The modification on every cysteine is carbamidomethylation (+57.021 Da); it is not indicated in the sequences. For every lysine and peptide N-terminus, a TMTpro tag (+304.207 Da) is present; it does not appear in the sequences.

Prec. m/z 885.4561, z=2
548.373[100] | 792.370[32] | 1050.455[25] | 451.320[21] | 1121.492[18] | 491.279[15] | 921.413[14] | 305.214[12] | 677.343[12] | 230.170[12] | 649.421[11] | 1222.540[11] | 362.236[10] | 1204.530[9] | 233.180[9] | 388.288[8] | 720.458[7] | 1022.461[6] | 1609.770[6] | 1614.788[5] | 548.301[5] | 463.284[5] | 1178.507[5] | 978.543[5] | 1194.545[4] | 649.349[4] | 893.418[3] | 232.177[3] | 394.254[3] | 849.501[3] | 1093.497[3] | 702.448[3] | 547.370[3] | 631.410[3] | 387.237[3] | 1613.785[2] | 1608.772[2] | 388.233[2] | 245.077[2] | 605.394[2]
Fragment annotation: 451.32: y1; 548.37: y2; 649.42: y3; 720.46: y4; 849.50: y5; 978.54: y6; 362.24: b1; 491.28: b2; 548.30: b3; 677.34: b4; 792.37: b5; 921.41: b6; 1050.46: b7; 1121.49: b8; 1222.54: b9; 631.41: y3-H2O; 702.45: y4-H2O; 1204.53: b9-H2O; 463.28: a2; 649.35: a4; 893.42: a6; 1022.46: a7; 1093.50: a8; 1194.55: a9; 245.08: ED internal; 305.21: intact tag
Peptide call: GEGEDEEATPK (prob. 99%)
Mods: only the fixed ones
Chemical formula: C62[13C]14H122N14[15N]4O29
Mass error: +0.0 ppm
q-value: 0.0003
From protein: Reticulon (Rtn1, M0R608)
Location: 26-36
Residues the ladder does not order: none

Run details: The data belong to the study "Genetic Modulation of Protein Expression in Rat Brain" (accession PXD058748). The sample analysed here came from Rattus norvegicus. Conditions of this sample: material: whole brain. Proteins were cut into peptides with trypsin. The instrument in this experiment was Orbitrap Fusion; ions were fragmented by HCD.